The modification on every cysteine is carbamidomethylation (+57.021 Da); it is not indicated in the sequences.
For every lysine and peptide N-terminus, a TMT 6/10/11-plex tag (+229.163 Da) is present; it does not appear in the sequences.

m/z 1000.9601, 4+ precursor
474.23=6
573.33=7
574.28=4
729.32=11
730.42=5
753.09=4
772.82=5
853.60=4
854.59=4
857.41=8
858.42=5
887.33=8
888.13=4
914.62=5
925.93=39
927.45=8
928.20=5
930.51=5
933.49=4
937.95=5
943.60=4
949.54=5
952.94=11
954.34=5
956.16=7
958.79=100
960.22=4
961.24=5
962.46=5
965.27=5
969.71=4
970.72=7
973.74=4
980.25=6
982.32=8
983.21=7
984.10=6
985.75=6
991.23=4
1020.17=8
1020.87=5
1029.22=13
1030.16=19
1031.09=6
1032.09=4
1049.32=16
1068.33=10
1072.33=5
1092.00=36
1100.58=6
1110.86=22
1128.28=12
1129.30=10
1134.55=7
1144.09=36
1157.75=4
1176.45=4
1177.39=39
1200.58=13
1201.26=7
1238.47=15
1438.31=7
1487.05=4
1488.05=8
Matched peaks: 474.23 y4 | 573.33 y5 | 729.32 y7 | 857.41 y9 | 1029.22 y11 | 887.33 b22³⁺ | 958.79 b24³⁺ | 954.34 y10-H2O | 1128.28 y12 or b18²⁺ | 730.42 y7 isotope
Sequence: LVHDMNHPPSGEYFGQCGGCGEDVVGDGAGVVALDR (probable, 90%)
PTMs: only the fixed ones
Calculated mass: 3999.8141 Da
Explained intensity: 26%
Backbone bonds with an ion: 7 of 35
Neutral mass: 3999.811 Da
Order not fixed by the main ion series: L1-E22, D23-V24, G26-D27, G28-A29, G30-V31, A33-R36

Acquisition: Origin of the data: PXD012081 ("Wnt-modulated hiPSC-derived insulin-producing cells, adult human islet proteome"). The analysed material came from Homo sapiens. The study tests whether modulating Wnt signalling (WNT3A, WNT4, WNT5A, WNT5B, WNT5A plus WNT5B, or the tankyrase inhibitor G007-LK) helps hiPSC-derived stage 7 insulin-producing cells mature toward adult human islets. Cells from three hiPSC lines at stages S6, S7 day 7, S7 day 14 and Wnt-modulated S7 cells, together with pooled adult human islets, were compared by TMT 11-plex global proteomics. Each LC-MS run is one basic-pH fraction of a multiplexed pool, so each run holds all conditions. Conditions of this sample: run type: fraction series; material: hiPSC-derived pancreatic endocrine cells and adult pancreatic islets (mixed in TMT pool); extract: basic pH reversed-phase peptide fraction. The protease here was trypsin. Instrument: Orbitrap Fusion; fragmentation: CID. Fragments were measured at unit resolution, so match them within 0.5 m/z.